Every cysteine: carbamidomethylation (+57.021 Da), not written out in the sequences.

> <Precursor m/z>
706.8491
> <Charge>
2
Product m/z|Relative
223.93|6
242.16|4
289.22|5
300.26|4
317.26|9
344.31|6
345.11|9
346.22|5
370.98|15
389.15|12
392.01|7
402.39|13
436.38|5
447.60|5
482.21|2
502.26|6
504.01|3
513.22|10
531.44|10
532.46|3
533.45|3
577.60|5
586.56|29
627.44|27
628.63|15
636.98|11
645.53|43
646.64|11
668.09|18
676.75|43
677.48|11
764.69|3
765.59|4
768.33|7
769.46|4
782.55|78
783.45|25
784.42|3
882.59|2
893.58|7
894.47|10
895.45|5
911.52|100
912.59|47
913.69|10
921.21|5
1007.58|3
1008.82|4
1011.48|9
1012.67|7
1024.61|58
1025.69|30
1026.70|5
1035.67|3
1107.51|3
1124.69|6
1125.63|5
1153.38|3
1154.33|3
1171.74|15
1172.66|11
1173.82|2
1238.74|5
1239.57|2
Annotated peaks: y2 (289.22) | y3 (402.39) | y4 (531.44) | y5 (645.53) | y6 (782.55) | y6^2 (392.01) | y7 (911.52) | y8 (1024.61) | y8^2 (513.22) | y9 (1171.74) | y9^2 (586.56) | y10^2 (636.98) | b2 (242.16) | b3 (389.15) | b4 (502.26) | b7 (882.59) | b8 (1011.48) | b9 (1124.69) | b10 (1238.74) | y5-H2O (627.44) | y6-NH3 (765.59) | y7-H2O (893.58) | y7-NH3 (894.47) | y8-NH3 (1007.58) | y4+i (532.46) | y5+i (646.64) | y6+i (783.45) | y7-NH3+i (895.45) | y7+i (912.59) | b8+i (1012.67) | y8+i (1025.69) | b9+i (1125.63) | y9+i (1172.66) | b10+i (1239.57)
Top candidate: (+26)-NTFIEHNEINR - strong, 90%
Precursor error: -0.6 ppm; Explained intensity: 74%; Cleavages seen: 10 of 10; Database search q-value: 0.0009; Protein match: Ribonuclease J1 (rnjA, Q45493); Protein positions: 277-287; Species: Bacillus subtilis; Measured neutral mass: 1411.684 Da

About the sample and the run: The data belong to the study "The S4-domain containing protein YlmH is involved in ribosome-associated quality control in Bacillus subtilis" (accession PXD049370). Organism of origin: Bacillus subtilis subsp. subtilis str. 168. The digestion used trypsin. Analysis was carried out on Q Exactive Plus. The fragment scans are low resolution (about ±0.5 m/z).